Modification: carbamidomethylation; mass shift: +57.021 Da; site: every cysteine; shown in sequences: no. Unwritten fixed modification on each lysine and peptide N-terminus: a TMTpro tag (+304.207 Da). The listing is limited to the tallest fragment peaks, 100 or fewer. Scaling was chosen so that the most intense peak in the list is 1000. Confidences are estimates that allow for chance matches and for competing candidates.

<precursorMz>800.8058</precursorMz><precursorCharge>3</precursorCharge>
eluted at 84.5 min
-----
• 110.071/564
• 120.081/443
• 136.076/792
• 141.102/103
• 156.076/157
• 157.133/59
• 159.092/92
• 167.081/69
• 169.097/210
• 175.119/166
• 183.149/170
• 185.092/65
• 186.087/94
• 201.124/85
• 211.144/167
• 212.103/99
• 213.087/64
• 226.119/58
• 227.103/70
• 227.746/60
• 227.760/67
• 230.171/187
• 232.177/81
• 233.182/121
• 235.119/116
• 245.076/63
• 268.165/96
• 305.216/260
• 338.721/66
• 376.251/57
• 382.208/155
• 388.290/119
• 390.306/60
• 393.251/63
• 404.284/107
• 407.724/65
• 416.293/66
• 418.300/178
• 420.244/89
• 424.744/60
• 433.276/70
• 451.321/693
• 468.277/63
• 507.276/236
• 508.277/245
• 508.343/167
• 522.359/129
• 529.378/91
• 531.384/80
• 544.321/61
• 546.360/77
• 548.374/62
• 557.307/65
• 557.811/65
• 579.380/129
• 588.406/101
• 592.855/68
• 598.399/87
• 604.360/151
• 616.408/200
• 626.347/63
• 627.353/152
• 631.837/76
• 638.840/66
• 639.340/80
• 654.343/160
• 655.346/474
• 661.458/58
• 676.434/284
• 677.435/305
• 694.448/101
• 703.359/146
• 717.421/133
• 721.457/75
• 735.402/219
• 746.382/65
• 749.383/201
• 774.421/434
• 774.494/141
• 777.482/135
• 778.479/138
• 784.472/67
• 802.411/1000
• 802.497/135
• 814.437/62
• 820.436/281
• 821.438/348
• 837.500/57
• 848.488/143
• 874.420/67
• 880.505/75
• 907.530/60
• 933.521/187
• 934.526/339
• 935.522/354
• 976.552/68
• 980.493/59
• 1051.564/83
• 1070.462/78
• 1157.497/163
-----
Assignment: not identified

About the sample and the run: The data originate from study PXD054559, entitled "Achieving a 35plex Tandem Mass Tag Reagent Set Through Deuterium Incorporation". This one is from Homo sapiens. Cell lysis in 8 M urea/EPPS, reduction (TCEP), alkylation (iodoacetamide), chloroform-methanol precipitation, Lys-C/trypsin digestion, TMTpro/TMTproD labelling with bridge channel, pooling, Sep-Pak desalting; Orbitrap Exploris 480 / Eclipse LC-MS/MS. The sample: material: cells. Proteins were digested with trypsin. Ions fragmented via HCD.